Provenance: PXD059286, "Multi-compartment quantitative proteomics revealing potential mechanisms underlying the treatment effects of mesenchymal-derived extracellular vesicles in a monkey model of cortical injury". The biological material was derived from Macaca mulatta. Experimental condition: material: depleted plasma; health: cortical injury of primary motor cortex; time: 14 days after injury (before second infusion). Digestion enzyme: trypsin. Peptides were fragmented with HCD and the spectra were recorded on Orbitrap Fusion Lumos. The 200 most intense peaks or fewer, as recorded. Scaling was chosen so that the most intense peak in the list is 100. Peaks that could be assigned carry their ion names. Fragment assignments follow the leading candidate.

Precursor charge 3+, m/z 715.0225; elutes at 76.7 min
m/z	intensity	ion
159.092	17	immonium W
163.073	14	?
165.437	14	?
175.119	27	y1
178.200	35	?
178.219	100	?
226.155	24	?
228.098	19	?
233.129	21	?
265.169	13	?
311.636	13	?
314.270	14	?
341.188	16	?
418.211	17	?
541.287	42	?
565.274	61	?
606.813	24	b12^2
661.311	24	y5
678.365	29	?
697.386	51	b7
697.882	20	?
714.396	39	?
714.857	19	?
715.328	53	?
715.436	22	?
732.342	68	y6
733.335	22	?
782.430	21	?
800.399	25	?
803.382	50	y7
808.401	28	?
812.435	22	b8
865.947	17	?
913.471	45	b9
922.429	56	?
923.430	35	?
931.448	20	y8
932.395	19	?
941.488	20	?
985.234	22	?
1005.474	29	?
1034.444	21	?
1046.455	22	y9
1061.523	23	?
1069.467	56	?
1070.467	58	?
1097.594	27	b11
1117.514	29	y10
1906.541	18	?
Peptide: LLGRGAEDTLADQAANEWGR
Reliability: near certain
Chemical formula: C90H143N29O32
Theoretical neutral mass: 2142.0454 Da
Precursor error: +0.1 ppm
Intensity explained: 29%
Bond coverage: 10 of 19
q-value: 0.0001